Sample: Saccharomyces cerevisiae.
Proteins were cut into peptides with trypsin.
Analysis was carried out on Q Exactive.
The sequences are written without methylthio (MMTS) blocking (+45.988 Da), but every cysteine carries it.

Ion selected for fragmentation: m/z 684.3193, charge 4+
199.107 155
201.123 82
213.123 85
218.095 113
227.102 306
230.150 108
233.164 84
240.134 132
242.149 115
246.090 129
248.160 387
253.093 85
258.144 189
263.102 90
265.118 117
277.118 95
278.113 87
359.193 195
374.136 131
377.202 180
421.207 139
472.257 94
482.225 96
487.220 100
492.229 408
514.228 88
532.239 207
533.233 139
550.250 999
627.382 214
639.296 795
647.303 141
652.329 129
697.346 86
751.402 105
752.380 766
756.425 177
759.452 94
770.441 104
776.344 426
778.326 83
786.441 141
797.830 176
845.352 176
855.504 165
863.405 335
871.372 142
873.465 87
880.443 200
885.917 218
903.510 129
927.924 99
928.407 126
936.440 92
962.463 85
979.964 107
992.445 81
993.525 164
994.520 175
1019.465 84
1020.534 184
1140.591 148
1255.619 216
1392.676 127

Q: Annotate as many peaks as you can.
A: 248.160 [y2 +TK], 377.202 [y3 +E], 492.229 [y4 +D], 639.296 [y5 +F], 752.380 [y6 +L], 880.443 [y7 +Q], 993.525 [y8 +L], 1140.591 [y9 +F], 1255.619 [y10 +D], 1392.676 [y11 +H], 885.917 [y15 2+], 936.440 [y16 2+ +T], 979.964 [y17 2+ +S], 258.144 [b2 +KE], 421.207 [b3 +Y], 550.250 [b4 +E], 647.303 [b5 +P], 776.344 [b6 +E], 797.830 [b14 2+], 871.372 [b15 2+ +F], 359.193 [y3-H2O], 863.405 [y7-NH3], 240.134 [b2-H2O], 532.239 [b4-H2O], 230.150 [a2], 199.107 [internal-EP-CO], 227.102 [internal-EP], 242.149 [internal-LQ], 253.093 [internal-HD], 263.102 [internal-DF], 994.520 [y8 isotope]

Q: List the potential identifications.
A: KEYEPESTGSSFHDFLQLFDETK (confidence 99%)

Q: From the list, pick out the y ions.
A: y2, y3, y4, y5, y6, y7, y8, y9, y10, y11, y15, y16 and y17.